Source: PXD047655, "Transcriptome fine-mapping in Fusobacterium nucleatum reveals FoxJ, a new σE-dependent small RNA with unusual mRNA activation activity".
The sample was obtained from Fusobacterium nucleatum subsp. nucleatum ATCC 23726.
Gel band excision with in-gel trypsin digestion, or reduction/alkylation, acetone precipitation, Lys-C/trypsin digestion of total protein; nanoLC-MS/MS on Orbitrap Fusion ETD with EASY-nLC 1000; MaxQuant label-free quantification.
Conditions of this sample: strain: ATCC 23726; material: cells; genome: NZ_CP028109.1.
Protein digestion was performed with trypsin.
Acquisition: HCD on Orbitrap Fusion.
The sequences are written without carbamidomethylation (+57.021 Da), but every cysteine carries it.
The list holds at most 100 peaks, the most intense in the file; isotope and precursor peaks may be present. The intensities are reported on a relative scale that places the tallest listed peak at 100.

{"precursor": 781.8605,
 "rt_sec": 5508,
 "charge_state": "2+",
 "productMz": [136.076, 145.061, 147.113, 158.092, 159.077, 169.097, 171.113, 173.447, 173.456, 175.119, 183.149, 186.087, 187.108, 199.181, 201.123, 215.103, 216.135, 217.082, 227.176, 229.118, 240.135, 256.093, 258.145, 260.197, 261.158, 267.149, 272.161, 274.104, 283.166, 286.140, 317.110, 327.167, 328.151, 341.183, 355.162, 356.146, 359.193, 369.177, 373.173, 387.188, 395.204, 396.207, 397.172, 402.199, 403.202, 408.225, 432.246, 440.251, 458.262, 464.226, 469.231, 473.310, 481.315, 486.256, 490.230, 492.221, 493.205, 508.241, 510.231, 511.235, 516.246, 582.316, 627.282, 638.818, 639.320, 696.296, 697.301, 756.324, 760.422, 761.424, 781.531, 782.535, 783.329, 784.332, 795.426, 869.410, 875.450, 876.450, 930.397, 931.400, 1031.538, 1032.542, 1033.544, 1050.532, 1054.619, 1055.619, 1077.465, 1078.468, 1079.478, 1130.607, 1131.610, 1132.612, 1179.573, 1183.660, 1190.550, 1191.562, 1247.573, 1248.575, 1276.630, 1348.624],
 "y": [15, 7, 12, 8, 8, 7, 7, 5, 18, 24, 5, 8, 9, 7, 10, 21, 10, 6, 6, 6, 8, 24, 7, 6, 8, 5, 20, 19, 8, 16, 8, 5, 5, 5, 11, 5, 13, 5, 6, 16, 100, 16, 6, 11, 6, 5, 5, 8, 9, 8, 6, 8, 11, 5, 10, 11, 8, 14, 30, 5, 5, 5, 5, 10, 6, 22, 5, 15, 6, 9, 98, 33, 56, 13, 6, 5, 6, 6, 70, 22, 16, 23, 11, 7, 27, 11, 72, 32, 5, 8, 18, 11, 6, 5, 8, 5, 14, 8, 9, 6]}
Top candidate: VDTGLFFSGEN[Deamidated]GYR - 0.99
Molecular formula: C70H99N17O24
Calculated monoisotopic mass: 1561.7049 Da
Cleavages seen: 9 of 13
Observed mass: 1561.706 Da
Stretches of unproven order: V1-D2, F7-S8, G9-E10, G12-Y13
Labelled peaks:
* 136.076 = imm. Y
* 158.092 = y1-NH3
* 175.119 = y1
* 187.108 = a2
* 215.103 = b2
* 256.093 = internal DTG-H2O
* 272.161 = internal TGL
* 274.104 = internal DTG
* 355.162 = b4-H2O
* 373.173 = b4
* 387.188 = internal DTGL
* 395.204 = y3
* 396.207 = y3 isotope
* 458.262 = a5
* 486.256 = b5
* 492.221 = y4-H2O
* 493.205 = y4-NH3
* 510.231 = y4
* 511.235 = y4 isotope
* 696.296 = y6
* 697.301 = y6 isotope
* 930.397 = y8
* 931.400 = y8 isotope
* 1077.465 = y9
* 1078.468 = y9 isotope
* 1079.478 = y9 2nd isotope
* 1190.550 = y10
* 1191.562 = y10 isotope
* 1247.573 = y11
* 1248.575 = y11 isotope
* 1348.624 = y12